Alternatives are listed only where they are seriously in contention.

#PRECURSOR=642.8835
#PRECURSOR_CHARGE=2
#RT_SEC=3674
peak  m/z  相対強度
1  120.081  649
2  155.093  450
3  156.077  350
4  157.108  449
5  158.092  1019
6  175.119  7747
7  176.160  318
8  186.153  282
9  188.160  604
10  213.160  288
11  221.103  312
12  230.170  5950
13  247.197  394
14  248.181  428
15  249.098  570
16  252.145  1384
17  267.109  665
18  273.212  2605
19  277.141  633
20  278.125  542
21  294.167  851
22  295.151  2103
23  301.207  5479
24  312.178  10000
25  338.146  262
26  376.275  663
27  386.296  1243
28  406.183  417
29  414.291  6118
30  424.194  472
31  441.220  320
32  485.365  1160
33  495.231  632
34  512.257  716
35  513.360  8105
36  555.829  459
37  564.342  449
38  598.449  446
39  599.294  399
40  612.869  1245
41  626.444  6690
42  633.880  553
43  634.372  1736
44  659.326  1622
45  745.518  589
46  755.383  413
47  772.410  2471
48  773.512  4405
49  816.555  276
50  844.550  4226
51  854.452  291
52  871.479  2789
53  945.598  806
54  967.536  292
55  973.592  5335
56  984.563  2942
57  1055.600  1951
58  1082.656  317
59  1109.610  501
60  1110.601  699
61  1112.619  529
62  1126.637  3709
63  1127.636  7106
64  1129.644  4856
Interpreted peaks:
y1 +R	175.12
y2 +H	312.18
y3 +E	441.22
y4 +A	512.26
y5 +F	659.33
y6 +I	772.41
y7 +V	871.48
y8 +L	984.56
b1 +[+229.1629]-A	301.21
b2 +L	414.29
b3 +V	513.36
b4 +I	626.44
b5 +F	773.51
b6 +A	844.55
b7 +E	973.59
b8^2+ +H	555.83
y1-H2O	157.11
y1-NH3	158.09
y2-H2O	294.17
y2-NH3	295.15
y3-NH3	424.19
y4-NH3	495.23
y6-NH3	755.38
y7-NH3	854.45
y8-NH3	967.54
a1	273.21
a2	386.30
a3	485.37
a4	598.45
a5	745.52
a6	816.56
a7	945.60
parent-H2O^2+	633.88
parent-NH3^2+	634.37
internal LV	213.16
internal EH-H2O	249.10
internal EH	267.11
internal AEH	338.15
immonium F	120.08
cleaved tag	230.17
Best hit: [+229.1629]-ALVIFAEHR
Reliability: 0.99
Matched intensity: 77% | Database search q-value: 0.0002 | Observed mass: 1283.752 Da | Order not fixed by the main ion series: none

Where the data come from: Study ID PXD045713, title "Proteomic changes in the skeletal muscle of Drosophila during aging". The sample was prepared from Drosophila melanogaster. Sample details: run type: fraction series; strain: w1118; material: thorax (skeletal muscle), male; mixed conditions: age 1 week and 8 weeks; fraction: 11. Proteolysis was carried out with trypsin. The instrument in this experiment was Orbitrap Fusion; ions were fragmented by HCD.